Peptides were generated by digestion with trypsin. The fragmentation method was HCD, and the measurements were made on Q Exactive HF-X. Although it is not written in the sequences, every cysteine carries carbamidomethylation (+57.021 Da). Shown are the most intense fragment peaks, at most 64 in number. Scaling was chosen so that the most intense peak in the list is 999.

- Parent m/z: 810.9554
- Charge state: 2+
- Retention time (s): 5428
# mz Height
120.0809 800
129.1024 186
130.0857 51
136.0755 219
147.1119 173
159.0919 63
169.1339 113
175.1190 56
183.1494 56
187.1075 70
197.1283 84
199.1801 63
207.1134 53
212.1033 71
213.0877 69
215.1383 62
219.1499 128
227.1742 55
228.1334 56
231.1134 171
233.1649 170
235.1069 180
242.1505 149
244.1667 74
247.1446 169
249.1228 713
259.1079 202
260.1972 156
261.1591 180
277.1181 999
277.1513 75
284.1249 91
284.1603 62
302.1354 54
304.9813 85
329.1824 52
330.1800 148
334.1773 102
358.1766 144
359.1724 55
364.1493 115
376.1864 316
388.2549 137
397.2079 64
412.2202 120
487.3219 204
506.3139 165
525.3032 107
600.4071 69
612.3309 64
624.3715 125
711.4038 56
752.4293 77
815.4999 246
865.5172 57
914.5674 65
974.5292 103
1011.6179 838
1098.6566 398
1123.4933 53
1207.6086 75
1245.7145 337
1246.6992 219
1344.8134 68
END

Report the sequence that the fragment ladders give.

The uncharged mass of the precursor at m/z 810.9554 (2+) is 1619.896 Da.

y ladder, starting at 19.018 for water plus a proton, read from the C-terminus:
y1 147.1119: +128.0941 = K
y2 260.1972: +113.0853 = L/I
y3 388.2549: +128.0577 = Q
y4 487.3219: +99.0670 = V
y5 600.4071: +113.0852 = L/I
y7 815.4999: +215.0928 = perhaps N + T, or Q + S (order unknown)
y8 914.5674: +99.0675 = V
y9 1011.6179: +97.0505 = P
y10 1098.6566: +87.0387 = S
y11 1245.7145: +147.0579 = F
Intact peptide (MH+) less the final y ion: 375.19 = an unread stretch

b-ion series, N-terminus onward, starting at 1.007 (a proton):
b2 277.1181: +276.1108 = perhaps E + F (order unknown)
b3 376.1864: +99.0683 = V

Result: [gap 276.1108]VFSPV[gap 215.0928]LVQLK, incomplete where a mass is shown. Any L could be I.

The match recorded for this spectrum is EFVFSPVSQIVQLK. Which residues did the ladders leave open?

Gap 276.1108 -> EF (276.111)
Gap 215.0928 -> SQ (215.091)
Its calculated mass is 1619.892 Da, and the precursor gives 1619.896.

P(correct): 99%
Peak labels:
120.0809,immonium F
129.1024,y1-18
130.0857,y1-17
147.1119,y1
169.1339,internal PV-28
187.1075,internal VS
197.1283,internal PV
207.1134,internal FS-28
219.1499,internal FV-28
228.1334,internal VQ
235.1069,internal FS
242.1505,internal QI
247.1446,internal FV
249.1228,a2
259.1079,b2-18
260.1972,y2
277.1181,b2
284.1603,internal SPV
329.1824,internal SQI
334.1773,internal VFS
358.1766,b3-18
376.1864,b3
388.2549,y3
412.2202,internal PVSQ
487.3219,y4
506.3139,y9(2+)
525.3032,internal PVSQI
600.4071,y5
624.3715,internal PVSQIV
815.4999,y7
914.5674,y8
1011.6179,y9
1098.6566,y10
1245.7145,y11